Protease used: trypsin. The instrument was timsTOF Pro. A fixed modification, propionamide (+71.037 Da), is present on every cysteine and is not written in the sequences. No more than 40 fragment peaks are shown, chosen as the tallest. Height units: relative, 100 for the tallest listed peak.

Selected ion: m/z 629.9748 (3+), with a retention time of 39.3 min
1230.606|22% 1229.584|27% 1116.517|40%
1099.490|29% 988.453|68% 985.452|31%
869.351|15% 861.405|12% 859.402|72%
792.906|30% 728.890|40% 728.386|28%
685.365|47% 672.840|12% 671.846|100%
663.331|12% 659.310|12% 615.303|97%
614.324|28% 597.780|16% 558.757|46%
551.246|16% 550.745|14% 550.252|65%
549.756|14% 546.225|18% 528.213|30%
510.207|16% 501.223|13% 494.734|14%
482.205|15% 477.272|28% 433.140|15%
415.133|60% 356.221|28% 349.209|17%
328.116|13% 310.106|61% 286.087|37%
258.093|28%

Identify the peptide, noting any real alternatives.
ECELLLQECAHQTTK
Reliability: confident, 99%

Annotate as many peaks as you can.
286.087 = b2-H2O; 349.209 = y3; 356.221 = ELL internal; 415.133 = b3-H2O; 433.140 = b3; 477.272 = y4; 494.734 = y8++; 528.213 = b4-H2O; 546.225 = b4; 549.756 = y9-H2O++; 550.252 = y9-NH3++; 558.757 = y9++; 614.324 = y5; 615.303 = y10++; 659.310 = b5; 663.331 = y11-NH3++; 671.846 = y11++; 685.365 = y6; 728.386 = y12++; 728.890 = y12++ isotope; 792.906 = y13++; 859.402 = y7; 988.453 = y8; 1099.490 = y9-NH3; 1116.517 = y9; 1229.584 = y10